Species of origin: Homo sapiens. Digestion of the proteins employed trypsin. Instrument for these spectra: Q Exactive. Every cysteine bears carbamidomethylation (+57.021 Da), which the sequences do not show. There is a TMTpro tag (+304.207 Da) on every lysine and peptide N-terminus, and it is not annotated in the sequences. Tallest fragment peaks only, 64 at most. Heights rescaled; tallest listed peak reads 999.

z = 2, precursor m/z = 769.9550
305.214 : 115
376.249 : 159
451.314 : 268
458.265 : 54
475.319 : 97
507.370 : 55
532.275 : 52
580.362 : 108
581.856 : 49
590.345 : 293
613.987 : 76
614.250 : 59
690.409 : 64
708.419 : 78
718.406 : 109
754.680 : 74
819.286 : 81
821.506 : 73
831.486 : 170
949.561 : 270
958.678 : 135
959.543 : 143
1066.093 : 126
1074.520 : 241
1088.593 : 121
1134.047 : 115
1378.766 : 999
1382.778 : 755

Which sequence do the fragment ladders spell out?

For precursor m/z 769.9550 and charge 2+: neutral mass 1537.895 Da.

y series, read from the C-terminus, starting from water plus a proton (19.018):
y1 451.314: +432.296 = K(+304.21)
y2 580.362: +129.048 = E
y3 708.419: +128.057 = Q
y4 821.506: +113.087 = L/I
y5 949.561: +128.055 = Q
Beyond the last y ion, up to the whole peptide (MH+): 589.34 = a gap that may be E + R, or V + W, after taking off the terminal +304.21 (this step gives no order)

Here is the b series, read from the N-terminus and starting from a proton (1.007):
b1 376.249: +375.242 = A with the terminal +304.21
b2 475.319: +99.070 = V
b3 590.345: +115.026 = D
b4 718.406: +128.061 = Q
b5 831.486: +113.080 = L/I
b6 959.543: +128.057 = Q
b7 1088.593: +129.050 = E
MH+ less water exceeds the last b ion by 432.30, corresponding to K(+304.21)

Matched peptide: AVDQLQEK. Calculated mass: 1537.896 Da. The mass differences alone cannot distinguish L from I.

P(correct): 0.99
Assignments: y1 451.314, y2 580.362, y3 708.419, y4 821.506, y5 949.561, b1 376.249, b2 475.319, b3 590.345, b4 718.406, b5 831.486, b6 959.543, b7 1088.593, y3-H2O 690.409, cleaved tag 305.214